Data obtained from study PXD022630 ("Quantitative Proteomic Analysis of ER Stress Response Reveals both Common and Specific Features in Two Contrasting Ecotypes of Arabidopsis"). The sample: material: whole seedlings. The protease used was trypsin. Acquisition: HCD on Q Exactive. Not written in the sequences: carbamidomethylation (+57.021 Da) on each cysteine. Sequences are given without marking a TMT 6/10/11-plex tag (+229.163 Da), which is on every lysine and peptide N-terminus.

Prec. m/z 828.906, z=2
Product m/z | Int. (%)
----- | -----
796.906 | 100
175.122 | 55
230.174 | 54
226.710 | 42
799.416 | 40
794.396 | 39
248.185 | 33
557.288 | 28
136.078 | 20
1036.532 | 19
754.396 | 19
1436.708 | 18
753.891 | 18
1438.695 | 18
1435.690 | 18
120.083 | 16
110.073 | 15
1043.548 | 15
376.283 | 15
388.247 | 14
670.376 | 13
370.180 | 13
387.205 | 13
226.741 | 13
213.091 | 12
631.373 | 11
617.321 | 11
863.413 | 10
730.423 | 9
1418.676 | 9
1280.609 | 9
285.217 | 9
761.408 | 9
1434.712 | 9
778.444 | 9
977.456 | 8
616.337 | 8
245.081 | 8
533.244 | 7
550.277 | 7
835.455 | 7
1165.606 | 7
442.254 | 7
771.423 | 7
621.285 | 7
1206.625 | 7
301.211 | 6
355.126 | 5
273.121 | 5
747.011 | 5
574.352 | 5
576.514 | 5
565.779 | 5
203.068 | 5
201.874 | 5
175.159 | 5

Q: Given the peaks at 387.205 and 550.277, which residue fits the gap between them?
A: Measured gap 163.072 versus residue mass 163.063: a match to tyrosine (Y).

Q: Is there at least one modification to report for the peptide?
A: Yes, specifically oxidation on M1.

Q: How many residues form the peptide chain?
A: Its length is 11 residues.

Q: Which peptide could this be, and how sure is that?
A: M(ox)EDLEPFYPDR (confidence 0.99)

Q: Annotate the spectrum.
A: 796.91 -> prec-CH4SO 2+, 175.12 -> y1, 230.17 -> tag ion, 799.42 -> b5-CH4SO, 794.40 -> y6, 557.29 -> b3-CH4SO, 136.08 -> Imm-Y, 1036.53 -> y8, 120.08 -> Imm-F, 1043.55 -> b7-CH4SO, 670.38 -> b4-CH4SO, 370.18 -> y3-NH3, 387.21 -> y3, 863.41 -> b5, 1418.68 -> b10-CH4SO, 1280.61 -> y10, 533.24 -> y4-NH3, 550.28 -> y4, 442.25 -> b2-CH4SO, 621.29 -> b3, 273.12 -> y2-NH3

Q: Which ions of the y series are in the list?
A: y1, y3, y4, y6, y8 and y10.

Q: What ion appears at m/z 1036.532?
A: At m/z 1036.532 the ion is y8, which denotes the last 8 residues (LEPFYPDR), charge 1+.

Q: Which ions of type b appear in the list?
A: b3 and b5.